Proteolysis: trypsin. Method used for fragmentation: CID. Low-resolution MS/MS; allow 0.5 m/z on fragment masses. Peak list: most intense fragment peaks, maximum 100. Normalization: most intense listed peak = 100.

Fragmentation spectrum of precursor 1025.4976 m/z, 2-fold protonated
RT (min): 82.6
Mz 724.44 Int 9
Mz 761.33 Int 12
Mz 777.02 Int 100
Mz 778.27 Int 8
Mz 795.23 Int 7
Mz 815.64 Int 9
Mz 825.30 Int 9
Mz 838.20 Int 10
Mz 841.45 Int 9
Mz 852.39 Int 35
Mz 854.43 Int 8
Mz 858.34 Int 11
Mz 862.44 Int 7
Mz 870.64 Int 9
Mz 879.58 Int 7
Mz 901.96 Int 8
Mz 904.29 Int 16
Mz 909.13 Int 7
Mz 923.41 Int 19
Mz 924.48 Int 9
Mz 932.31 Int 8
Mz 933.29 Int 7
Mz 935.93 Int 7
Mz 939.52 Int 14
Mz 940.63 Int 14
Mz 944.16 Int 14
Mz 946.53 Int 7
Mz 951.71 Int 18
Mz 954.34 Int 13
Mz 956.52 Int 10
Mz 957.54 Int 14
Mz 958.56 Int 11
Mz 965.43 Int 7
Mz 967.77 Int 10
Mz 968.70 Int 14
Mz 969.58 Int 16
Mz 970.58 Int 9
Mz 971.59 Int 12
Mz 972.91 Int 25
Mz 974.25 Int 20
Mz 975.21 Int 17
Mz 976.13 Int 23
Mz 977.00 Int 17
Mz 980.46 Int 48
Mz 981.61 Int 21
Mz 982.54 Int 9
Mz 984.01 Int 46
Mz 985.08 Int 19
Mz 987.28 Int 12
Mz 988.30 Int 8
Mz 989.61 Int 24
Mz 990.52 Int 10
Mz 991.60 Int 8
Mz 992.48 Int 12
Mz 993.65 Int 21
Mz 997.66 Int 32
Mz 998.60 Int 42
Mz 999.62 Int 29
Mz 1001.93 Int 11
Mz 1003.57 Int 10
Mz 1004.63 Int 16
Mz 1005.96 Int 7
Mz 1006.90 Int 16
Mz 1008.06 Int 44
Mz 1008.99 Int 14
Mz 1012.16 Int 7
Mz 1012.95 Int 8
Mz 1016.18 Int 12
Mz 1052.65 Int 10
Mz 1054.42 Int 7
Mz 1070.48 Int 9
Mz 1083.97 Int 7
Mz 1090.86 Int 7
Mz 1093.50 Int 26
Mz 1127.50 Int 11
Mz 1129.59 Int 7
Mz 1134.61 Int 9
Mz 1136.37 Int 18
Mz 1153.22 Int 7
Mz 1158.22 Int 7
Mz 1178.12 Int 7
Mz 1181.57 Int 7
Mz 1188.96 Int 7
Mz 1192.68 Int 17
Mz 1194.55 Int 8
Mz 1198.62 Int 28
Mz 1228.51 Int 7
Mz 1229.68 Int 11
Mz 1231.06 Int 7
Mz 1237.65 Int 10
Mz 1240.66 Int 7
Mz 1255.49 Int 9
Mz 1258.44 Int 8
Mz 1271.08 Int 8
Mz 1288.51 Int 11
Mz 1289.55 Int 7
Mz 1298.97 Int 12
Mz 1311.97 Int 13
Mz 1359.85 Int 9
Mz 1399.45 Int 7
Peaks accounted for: y6 (724.44); b8-NH3 (841.45); y8 (852.39); b8 (858.34); y9 (923.41); y9 iso1 (924.48); b9-H2O (939.52); b9 (957.54); y10 (980.46); y10 iso1 (981.61); b10 (1070.48); y11 (1093.50); b11 (1127.50); b12-NH3 (1181.57); y12 (1192.68); b12 (1198.62); b13-H2O (1237.65)
Interpretation: NTVEDEAVVLGAGAFEMAAR
Certainty: 90%
Chemical formula: C87H140N24O31S
Monoisotopic mass: 2048.9837 Da
Share of listed intensity explained: 21%
Residues the ladder does not order: N1-V8, G13-A14, F15-R20